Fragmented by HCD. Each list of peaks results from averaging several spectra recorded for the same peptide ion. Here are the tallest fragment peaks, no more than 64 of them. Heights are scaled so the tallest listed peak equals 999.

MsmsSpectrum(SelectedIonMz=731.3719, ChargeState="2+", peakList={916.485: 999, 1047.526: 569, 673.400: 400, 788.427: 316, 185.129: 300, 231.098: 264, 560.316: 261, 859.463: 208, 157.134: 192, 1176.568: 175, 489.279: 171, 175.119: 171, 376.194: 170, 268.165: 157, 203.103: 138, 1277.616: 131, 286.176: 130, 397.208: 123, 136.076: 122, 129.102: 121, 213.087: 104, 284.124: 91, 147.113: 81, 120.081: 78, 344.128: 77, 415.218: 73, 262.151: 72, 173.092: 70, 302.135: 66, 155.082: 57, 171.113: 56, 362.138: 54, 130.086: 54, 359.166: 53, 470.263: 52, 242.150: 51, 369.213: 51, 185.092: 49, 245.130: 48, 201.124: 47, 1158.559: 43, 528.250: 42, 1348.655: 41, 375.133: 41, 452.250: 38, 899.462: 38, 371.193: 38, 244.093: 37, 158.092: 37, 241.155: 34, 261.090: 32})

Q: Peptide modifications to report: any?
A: No, nothing to report.

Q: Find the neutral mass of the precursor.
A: Result 1460.729 Da; calc: (m/z − 1.00728) × 2.

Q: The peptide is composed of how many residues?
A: Its length is 14 residues.

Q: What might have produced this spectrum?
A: LATEMGADLAINSR (near certain, 99%)

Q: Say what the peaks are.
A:
916.485	y9
1047.526	y10
673.400	y6
788.427	y7
185.129	b2
231.098	internal TE
560.316	y5
859.463	y8
157.134	a2
1176.568	y11
489.279	y4
175.119	y1
376.194	y3
268.165	b3-H2O
203.103	internal TE-CO
1277.616	y12
286.176	b3
397.208	b4-H2O
213.087	internal TE-H2O
284.124	internal ATE-H2O
344.128	internal TEM-H2O
415.218	b4
262.151	y2
173.092	internal AT
302.135	internal ATE
155.082	internal AT-H2O
362.138	internal TEM
359.166	y3-NH3
1158.559	y11-H2O
528.250	b5-H2O
1348.655	y13
375.133	internal MGAD
899.462	y9-NH3
371.193	internal ADLA
244.093	internal GAD
158.092	y1-NH3
261.090	internal EM

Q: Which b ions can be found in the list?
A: b2, b3 and b4.

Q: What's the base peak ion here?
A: The peak at m/z 916.485 is y9: the last 9 residues (GADLAINSR), charge 1+.

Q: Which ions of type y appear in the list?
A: y1, y2, y3, y4, y5, y6, y7, y8, y9, y10, y11, y12 and y13.